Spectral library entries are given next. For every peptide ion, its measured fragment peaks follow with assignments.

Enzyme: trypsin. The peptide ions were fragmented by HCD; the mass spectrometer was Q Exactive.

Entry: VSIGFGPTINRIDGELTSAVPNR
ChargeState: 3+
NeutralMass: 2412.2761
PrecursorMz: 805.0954
x: [171.114, 173.129, 175.120, 187.108, 201.124, 238.120, 256.130, 258.146, 272.173, 282.183, 327.205, 341.147, 355.198, 357.215, 369.188, 373.187, 386.216, 387.208, 405.255, 444.223, 485.286, 486.292, 519.258, 551.796, 556.324, 633.339, 643.353, 698.332, 727.379, 732.410, 744.404, 771.409, 781.392, 789.424, 810.458, 811.427, 857.492, 866.390, 867.473, 878.478, 918.497, 927.001, 946.508, 947.004, 955.512, 975.488, 1029.047, 1029.551, 1031.536, 1032.518, 1043.553, 1048.553, 1053.540, 1057.560, 1071.562, 1102.581, 1103.604, 1114.100, 1114.602, 1131.586, 1157.625, 1202.630, 1215.666, 1286.711]
i: [6, 11, 15, 19, 9, 11, 11, 14, 88, 11, 9, 7, 9, 7, 15, 9, 27, 8, 11, 7, 10, 14, 9, 8, 12, 11, 29, 8, 7, 11, 34, 12, 8, 8, 8, 7, 13, 9, 12, 7, 8, 59, 7, 10, 100, 7, 30, 47, 8, 26, 35, 8, 7, 91, 13, 30, 7, 16, 25, 9, 12, 7, 8, 11]
label: ["IG internal", "SI-CO internal", "y1", "b2", "SI internal", "GPT-H2O internal", "GPT internal", "SIG internal", null, "b3-H2O", null, null, "SAVP internal", "b4", "y3-NH3", null, "y3", null, null, null, "y4", null, null, null, "y5", null, "y6", null, "y7-NH3", null, "y7", "y14²⁺", null, null, null, null, "y8", null, null, "y16²⁺", "y17-NH3²⁺", "y17²⁺", "y18-H2O²⁺", "y18-NH3²⁺", "y18²⁺", null, "y19²⁺", "y19²⁺ iso1", null, null, "y10", "y20-H2O²⁺", null, "y20²⁺", null, null, null, "y21²⁺", "y21²⁺ iso1", null, "y22²⁺", null, null, null]
Probability correct: 0.99